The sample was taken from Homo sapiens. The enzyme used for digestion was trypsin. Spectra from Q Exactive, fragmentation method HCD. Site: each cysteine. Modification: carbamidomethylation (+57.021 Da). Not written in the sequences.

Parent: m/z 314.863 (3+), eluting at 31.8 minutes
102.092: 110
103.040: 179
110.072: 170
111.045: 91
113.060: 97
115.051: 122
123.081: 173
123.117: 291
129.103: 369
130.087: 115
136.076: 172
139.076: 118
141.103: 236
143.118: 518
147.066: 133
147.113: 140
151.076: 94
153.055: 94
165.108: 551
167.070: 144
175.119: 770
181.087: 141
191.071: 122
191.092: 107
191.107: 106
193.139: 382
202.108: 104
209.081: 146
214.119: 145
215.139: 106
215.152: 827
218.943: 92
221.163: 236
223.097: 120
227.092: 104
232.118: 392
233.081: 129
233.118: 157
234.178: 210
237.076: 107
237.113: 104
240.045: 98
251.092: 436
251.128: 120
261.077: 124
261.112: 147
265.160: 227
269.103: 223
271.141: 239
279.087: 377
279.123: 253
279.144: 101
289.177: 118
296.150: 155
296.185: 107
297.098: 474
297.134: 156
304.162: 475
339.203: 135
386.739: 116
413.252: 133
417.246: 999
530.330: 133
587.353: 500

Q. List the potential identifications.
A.
1) LK(+114.04)GILER, near certain, 98%

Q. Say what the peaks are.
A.
417.246  y3
175.119  y1
587.353  y5
304.162  y2
339.203  b2-NH3
413.252  b3
530.330  y4

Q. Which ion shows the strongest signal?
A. m/z 417.246 is assigned as y3, that is, the last 3 residues (LER), charge 1+.

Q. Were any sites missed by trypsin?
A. None were missed.

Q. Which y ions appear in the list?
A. y1, y2, y3, y4 and y5.

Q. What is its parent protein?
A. Integrator complex subunit 13 (INTS13, Q9NVM9), residues 603 to 609.